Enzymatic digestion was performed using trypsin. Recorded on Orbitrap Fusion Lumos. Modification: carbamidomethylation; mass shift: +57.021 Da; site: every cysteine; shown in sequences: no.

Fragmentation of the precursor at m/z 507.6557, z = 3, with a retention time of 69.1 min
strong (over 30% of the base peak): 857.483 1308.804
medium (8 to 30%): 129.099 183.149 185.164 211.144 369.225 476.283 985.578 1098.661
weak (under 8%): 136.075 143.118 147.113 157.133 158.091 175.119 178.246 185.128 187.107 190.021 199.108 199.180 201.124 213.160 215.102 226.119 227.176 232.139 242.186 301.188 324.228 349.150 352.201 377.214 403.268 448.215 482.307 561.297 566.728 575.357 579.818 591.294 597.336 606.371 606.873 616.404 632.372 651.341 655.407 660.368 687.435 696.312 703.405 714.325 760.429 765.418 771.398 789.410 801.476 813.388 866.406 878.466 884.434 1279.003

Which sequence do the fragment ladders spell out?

Precursor record: m/z 507.6557 | charge 3+ | neutral mass 1519.945 Da.

Stepping through the y ions from the C-terminus, beginning from water plus a proton (19.018):
y1 175.119: +156.101 = R
y3 377.214: +202.095 = perhaps A + M, or T + T (order unknown)
y4 476.283: +99.069 = V
y? 632.372: +156.089 = perhaps R, or G + V (order unknown)
y? 703.405: +71.033 = A
y? 760.429: +57.024 = G
y? 857.483: +97.054 = P
y? 985.578: +128.095 = K
y? 1098.661: +113.083 = L/I
y? 1308.804: +210.143 = perhaps L/I + P (order unknown)
Spacing between the final y ion and MH+: 212.15 = perhaps L/I + V (order unknown)

Putting the steps together: (212.15 Da)(210.143 Da)LKPGA(156.089 Da)V(202.095 Da)R. This is not a full sequence. L is written for L/I.

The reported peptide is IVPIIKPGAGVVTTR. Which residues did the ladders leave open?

- IV: calculated 212.152, observed 212.15
- PI: calculated 210.137, observed 210.143
- GV: calculated 156.090, observed 156.089
- TT: calculated 202.095, observed 202.095
Calculated mass 1519.945 Da; observed 1519.945 Da.

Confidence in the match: very high
Peak annotations: 158.091 [y1-NH3] | 175.119 [y1] | 183.149 [int(PI-CO)] | 185.164 [a2] | 199.180 [int(II-CO)] | 201.124 [int(VT)] | 211.144 [int(PI)] | 213.160 [b2] | 226.119 [int(PGA)] | 227.176 [int(II)] | 242.186 [int(IK)] | 324.228 [b6-NH3^2+] | 377.214 [y3] | 476.283 [y4] | 606.371 [y12^2+] | 632.372 [y6] | 703.405 [y7] | 760.429 [y8] | 857.483 [y9] | 985.578 [y10] | 1098.661 [y11] | 1308.804 [y13]